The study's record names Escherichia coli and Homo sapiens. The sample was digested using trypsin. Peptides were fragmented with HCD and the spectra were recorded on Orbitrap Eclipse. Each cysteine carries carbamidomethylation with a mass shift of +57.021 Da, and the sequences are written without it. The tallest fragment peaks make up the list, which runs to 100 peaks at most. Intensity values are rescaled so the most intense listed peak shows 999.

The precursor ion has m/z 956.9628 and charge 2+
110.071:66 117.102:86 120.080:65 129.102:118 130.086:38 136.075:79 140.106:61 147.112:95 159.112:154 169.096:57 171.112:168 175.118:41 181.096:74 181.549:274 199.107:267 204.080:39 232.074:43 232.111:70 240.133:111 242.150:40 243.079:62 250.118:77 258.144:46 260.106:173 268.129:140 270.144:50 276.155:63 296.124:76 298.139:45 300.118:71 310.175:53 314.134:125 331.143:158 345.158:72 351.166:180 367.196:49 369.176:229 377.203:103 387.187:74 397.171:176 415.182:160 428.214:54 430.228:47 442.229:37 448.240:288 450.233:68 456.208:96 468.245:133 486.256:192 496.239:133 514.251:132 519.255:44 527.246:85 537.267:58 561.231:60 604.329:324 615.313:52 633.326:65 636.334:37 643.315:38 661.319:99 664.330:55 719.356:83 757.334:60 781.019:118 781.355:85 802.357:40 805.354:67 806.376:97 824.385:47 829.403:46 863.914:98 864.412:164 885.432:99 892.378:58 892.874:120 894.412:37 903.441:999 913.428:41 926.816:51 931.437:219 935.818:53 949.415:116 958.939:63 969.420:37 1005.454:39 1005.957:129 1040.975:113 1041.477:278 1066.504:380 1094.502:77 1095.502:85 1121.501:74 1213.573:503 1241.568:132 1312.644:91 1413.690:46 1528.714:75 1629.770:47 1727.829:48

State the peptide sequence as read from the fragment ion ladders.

A neutral mass of 1911.911 Da follows from the precursor at m/z 956.9628 with charge 2+.

y ladder as read from the C-terminus, with water plus a proton (19.018) as the base:
y1 147.112: +128.094 = K
y2 276.155: +129.043 = E
y3 377.203: +101.048 = T
y4 448.240: +71.037 = A
y(n) 604.329: +156.089 = a gap consistent with R, or G + V
y(n) 719.356: +115.027 = D
y(n) 903.441: +184.085 = a gap consistent with P + S
y(n) 1066.504: +163.063 = Y
y(n) 1213.573: +147.069 = F
y(n) 1312.644: +99.071 = V
y(n) 1413.690: +101.046 = T
y(n) 1528.714: +115.024 = possibly D
y(n) 1629.770: +101.056 = T
Mass difference, last y ion to MH+: 283.15 = a gap consistent with P + W

Combined: {283.15}T{115.024}TVFY{184.085}D{156.089}ATEK. These steps give only the mass of each gap.

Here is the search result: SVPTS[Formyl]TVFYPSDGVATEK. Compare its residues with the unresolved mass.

The gap of 283.15 is SVP, calculated 283.153.
The gap of 115.024 is S[Formyl], calculated 115.027.
The gap of 184.085 is PS, calculated 184.085.
The gap of 156.089 is GV, calculated 156.090.
Whole peptide: calculated 1911.910 Da, measured 1911.911.

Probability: 90%
Identified fragments: y1 147.112 | y2 276.155 | y3 377.203 | y4 448.240 | y6 604.329 | y7 719.356 | y9 903.441 | y10 1066.504 | y11 1213.573 | y12 1312.644 | y13 1413.690 | y14 1528.714 | y15 1629.770 | y16++ 863.914 | y1-H2O 129.102 | y1-NH3 130.086 | y2-H2O 258.144 | y4-H2O 430.228 | y9-H2O 885.432 | b2-H2O 169.096 | b4-H2O 367.196 | b8-H2O 829.403 | a2 159.112 | int PTS[Formyl]-H2O 296.124 | int PSD 300.118 | int PTS[Formyl] 314.134 | int PTS[Formyl]T 415.182 | int PSDGV 456.208 | int PTS[Formyl]TV 514.251 | int PSDGVA 527.246 | int PTS[Formyl]TVF 661.319 | F immonium 120.080 | Y immonium 136.075 | y16++ isotope 864.412